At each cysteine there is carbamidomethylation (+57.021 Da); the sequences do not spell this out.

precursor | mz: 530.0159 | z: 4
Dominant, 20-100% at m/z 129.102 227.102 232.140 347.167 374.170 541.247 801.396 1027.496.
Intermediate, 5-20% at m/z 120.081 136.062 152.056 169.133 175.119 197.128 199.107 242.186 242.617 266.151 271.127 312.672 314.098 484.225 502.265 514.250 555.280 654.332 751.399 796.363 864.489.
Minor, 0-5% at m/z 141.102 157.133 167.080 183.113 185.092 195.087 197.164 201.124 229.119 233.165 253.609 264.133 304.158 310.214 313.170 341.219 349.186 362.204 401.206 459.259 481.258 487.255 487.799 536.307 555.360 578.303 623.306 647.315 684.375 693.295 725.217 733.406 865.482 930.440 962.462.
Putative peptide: KLDES(+79.97)PVLKPEFIGHDGR (confidence 99%)
Modified residues: phosphorylation on S5; Intensity explained: 67%; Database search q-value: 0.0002; Protein match: Histone-lysine N-methyltransferase SETD2 (Setd2, E9Q5F9); Precursor neutral mass: 2116.034 Da; Residues the ladder does not order: K1-L2, D3-P6, V7-L8
Peak annotations:
m/z 120.081: Imm-F
m/z 169.133: int. PV-CO
m/z 175.119: y(1)
m/z 195.087: int. GH
m/z 197.128: int. PV
m/z 199.107: int. PE-CO
m/z 201.124: int. LD-CO
m/z 227.102: int. PE
m/z 229.119: int. LD
m/z 232.140: y(2)
m/z 242.186: b(2)
m/z 242.617: y(4)^2
m/z 271.127: y(5)^2
m/z 310.214: int. PVL
m/z 347.167: y(3)
m/z 374.170: int. PEF
m/z 401.206: y(7)^2
m/z 484.225: y(4)
m/z 487.255: int. PEFI
m/z 502.265: int. KPEF
m/z 514.250: y(9)^2
m/z 541.247: y(5)
m/z 555.280: b(5)-H3PO4
m/z 578.303: y(10)^2
m/z 654.332: y(6)
m/z 684.375: y(12)^2
m/z 751.399: b(7)-H3PO4
m/z 801.396: y(7)
m/z 864.489: b(8)-H3PO4
m/z 930.440: y(8)
m/z 962.462: b(8)
m/z 1027.496: y(9)

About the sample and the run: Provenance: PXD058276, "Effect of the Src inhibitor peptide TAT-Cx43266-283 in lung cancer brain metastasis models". Taxonomy: Mus musculus. Lysis in 8 M urea/HEPES with phosphatase inhibitors, reduction with DTT, alkylation with iodoacetamide, immobilized trypsin digestion, AssayMAP Bravo desalting and TiO2 phosphopeptide enrichment; LC-MS/MS on a Q Exactive. Sample conditions: extract: phosphopeptides (titanium dioxide enrichment). The protein sample was treated with trypsin for digestion. The mass spectrometer was Q Exactive.